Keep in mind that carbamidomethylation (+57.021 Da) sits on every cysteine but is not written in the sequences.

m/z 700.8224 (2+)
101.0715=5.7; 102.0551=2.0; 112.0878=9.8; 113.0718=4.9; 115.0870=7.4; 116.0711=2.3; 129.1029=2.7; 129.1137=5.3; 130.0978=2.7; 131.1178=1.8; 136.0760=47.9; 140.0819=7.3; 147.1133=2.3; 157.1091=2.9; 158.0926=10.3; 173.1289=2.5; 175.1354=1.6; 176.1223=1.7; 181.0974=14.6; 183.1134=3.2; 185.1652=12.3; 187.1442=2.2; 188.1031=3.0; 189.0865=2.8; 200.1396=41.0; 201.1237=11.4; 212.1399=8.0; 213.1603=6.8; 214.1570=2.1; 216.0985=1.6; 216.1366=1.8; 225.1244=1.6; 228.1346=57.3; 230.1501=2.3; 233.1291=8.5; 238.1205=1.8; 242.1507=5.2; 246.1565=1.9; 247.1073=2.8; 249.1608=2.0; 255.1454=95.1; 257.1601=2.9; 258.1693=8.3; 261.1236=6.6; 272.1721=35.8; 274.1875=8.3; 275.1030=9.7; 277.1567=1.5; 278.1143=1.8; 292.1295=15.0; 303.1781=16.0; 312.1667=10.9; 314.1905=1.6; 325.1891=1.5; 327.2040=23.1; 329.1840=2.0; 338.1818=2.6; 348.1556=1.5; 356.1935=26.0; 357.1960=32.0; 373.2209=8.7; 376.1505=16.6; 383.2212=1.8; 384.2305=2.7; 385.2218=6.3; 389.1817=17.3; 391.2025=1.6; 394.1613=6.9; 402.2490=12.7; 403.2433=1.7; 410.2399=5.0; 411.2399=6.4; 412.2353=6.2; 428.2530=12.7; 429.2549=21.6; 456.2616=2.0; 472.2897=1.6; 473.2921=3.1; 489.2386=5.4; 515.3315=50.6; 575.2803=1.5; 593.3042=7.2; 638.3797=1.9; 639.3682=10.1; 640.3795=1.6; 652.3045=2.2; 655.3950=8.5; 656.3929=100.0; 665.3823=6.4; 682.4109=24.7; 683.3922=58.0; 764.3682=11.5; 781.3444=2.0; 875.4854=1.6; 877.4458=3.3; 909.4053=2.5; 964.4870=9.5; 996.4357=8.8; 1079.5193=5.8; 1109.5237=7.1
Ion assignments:
  303.1781 y2
  652.3045 y5
  781.3444 y6
  909.4053 y7
  996.4357 y8
  1109.5237 y9
  292.1295 b2
  157.1091 y1-H2O
  158.0926 y1-NH3
  275.1030 b2-NH3
  101.0715 immonium Q
  102.0551 immonium E
  112.0878 immonium R-NH3
  129.1137 immonium R
  136.0760 immonium Y
Ranked matches:
1. YQISQEAYDQR: 90%
Modified residues: none
Monoisotopic mass: 1399.6368 Da
Matched intensity: 14%
Backbone bonds with an ion: 6 of 10
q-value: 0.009
Precursor neutral mass: 1399.630 Da

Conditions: Sample from Felis catus. Experimental condition: material: brain tissue; health: healthy. Proteins were cut into peptides with trypsin. Instrument: Q Exactive HF (fragmentation by HCD).